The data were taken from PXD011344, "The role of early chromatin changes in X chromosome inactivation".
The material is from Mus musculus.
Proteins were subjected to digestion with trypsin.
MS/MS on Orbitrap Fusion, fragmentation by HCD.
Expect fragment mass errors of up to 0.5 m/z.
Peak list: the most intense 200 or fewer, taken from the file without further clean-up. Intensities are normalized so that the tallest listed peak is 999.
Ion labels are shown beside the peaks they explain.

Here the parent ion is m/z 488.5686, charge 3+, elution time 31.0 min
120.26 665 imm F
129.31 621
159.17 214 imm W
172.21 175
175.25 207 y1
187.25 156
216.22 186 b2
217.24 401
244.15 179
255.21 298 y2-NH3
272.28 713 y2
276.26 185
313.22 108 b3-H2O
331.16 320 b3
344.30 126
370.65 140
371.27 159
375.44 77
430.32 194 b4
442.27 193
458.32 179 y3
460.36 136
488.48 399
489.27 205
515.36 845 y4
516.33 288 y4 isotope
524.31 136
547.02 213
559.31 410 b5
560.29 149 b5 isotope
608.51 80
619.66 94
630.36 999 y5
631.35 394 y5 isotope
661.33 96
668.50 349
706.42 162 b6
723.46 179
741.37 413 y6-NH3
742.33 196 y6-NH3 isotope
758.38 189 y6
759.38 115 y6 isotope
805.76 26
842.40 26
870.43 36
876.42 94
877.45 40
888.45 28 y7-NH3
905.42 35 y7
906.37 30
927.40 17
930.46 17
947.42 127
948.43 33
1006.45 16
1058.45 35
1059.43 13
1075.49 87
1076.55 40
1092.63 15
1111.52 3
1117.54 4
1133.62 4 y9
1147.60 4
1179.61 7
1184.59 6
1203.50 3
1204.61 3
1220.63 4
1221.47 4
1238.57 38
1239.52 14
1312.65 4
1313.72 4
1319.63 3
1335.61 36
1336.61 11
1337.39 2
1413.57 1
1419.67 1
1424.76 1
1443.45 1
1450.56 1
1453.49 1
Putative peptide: SKDVEFQDGWPR
Match confidence: very strong, 99%
Modified residues: none; Molecular formula: C65H94N18O21; Calculated monoisotopic mass: 1462.6841 Da; Precursor mass error: -0.1 ppm; Intensity explained: 59%; Cleavages seen: 10 of 11; Protein: Signal-induced proliferation-associated 1-like protein 3 (Sipa1l3, G3X9J0); Species: Mus musculus